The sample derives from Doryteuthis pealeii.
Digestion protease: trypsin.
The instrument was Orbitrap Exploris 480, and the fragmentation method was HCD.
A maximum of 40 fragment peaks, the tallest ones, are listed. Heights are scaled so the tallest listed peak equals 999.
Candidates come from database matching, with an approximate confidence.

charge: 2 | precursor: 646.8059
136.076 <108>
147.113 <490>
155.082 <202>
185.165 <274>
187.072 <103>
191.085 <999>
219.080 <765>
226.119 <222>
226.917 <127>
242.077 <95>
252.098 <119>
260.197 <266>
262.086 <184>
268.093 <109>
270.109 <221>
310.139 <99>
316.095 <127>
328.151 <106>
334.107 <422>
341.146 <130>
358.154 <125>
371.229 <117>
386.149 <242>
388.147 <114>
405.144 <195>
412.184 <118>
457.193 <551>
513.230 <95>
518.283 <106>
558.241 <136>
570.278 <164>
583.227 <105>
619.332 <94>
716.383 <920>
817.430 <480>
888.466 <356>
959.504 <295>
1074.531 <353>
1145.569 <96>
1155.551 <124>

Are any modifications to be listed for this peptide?
Yes, list oxidation on M1, deamidation on N3 and deamidation on Q9.

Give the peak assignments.
147.11 y1, 260.20 y2, 518.28 y4, 619.33 y5, 716.38 y6, 817.43 y7, 888.47 y8, 959.50 y9, 1074.53 y10, 1145.57 y11, 219.08 b2, 334.11 b3, 405.14 b4, 371.23 y3-H2O, 155.08 b2-CH4SO, 270.11 b3-CH4SO, 316.10 b3-H2O, 341.15 b4-CH4SO, 412.18 b5-CH4SO, 513.23 b6-CH4SO, 191.09 a2, 187.07 AN[Deamidated] internal, 310.14 PTQ[Deamidated]-H2O internal, 328.15 PTQ[Deamidated] internal, 457.19 PTQ[Deamidated]E internal, 570.28 PTQ[Deamidated]EI internal

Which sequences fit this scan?
M[Oxidation]AN[Deamidated]AATPTQ[Deamidated]EIK
Estimated confidence: confident
Not ruled out: none

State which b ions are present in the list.
b2, b3 and b4.

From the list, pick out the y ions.
y1, y2, y4, y5, y6, y7, y8, y9, y10 and y11.

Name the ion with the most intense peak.
The peak at m/z 191.085 is assigned to a2, which represents the first 2 residues (MA), charge 1+, minus CO.

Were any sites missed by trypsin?
Zero missed sites.